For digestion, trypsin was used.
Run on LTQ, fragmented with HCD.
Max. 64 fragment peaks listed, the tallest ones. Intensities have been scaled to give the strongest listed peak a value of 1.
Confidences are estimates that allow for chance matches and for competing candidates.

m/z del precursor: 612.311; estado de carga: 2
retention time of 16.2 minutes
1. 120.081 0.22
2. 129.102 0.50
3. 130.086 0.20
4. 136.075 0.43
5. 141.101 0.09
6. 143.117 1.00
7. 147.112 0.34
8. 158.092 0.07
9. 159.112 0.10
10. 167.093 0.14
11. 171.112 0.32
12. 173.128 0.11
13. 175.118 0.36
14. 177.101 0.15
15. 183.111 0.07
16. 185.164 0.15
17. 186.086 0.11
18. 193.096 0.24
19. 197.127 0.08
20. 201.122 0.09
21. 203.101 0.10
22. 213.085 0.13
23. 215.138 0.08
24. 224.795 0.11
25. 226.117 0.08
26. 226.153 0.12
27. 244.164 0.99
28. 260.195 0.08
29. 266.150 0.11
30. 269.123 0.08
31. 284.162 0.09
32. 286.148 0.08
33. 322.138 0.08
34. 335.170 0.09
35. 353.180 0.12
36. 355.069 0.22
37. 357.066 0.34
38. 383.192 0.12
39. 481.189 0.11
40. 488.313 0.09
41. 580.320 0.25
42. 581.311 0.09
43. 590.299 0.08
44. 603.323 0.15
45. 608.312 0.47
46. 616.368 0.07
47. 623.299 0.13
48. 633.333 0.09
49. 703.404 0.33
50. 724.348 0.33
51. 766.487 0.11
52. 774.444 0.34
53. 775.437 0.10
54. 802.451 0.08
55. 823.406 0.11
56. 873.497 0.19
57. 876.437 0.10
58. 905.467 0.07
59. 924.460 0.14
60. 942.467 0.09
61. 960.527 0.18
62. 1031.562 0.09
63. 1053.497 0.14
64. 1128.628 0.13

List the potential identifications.
GIETVTTYDPK
Probability correct: 0.99

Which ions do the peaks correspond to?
{"129.102": "y1-H2O", "130.086": "y1-NH3", "136.075": "imm(Y)", "143.117": "a2", "147.112": "y1", "171.112": "b2", "226.153": "y2-H2O", "244.164": "y2", "383.192": "b4-H2O", "481.189": "int(TTYD)", "623.299": "y5", "724.348": "y6", "823.406": "y7", "924.460": "y8", "1053.497": "y9"}

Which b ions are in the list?
b2.

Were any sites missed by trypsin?
Count: 0.

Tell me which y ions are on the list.
y1, y2, y5, y6, y7, y8 and y9.